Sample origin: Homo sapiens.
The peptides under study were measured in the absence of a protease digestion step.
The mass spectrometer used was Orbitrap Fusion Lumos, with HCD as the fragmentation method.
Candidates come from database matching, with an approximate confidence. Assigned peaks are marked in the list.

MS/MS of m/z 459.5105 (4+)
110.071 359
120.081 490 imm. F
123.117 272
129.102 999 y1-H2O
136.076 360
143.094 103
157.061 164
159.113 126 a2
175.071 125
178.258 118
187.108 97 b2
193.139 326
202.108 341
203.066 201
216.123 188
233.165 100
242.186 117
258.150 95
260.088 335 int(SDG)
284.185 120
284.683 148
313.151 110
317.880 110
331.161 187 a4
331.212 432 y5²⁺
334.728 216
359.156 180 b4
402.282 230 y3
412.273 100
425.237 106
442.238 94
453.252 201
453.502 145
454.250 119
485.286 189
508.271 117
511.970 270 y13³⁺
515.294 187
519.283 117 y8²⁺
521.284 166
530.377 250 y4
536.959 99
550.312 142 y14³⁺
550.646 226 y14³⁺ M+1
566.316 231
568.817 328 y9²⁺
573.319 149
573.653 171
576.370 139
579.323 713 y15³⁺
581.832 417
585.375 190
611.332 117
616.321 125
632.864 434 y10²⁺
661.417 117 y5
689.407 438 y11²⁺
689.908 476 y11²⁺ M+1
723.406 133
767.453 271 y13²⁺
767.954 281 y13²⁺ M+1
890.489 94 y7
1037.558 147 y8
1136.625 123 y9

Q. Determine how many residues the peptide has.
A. 16 residues.

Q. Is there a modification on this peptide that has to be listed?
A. Negative.

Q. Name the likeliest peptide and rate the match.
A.
1. VSDGVIKVFNDMKVRK, 99%

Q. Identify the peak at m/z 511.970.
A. The signal at m/z 511.970 is annotated y13³⁺: the last 13 residues (GVIKVFNDMKVRK), charge 3+.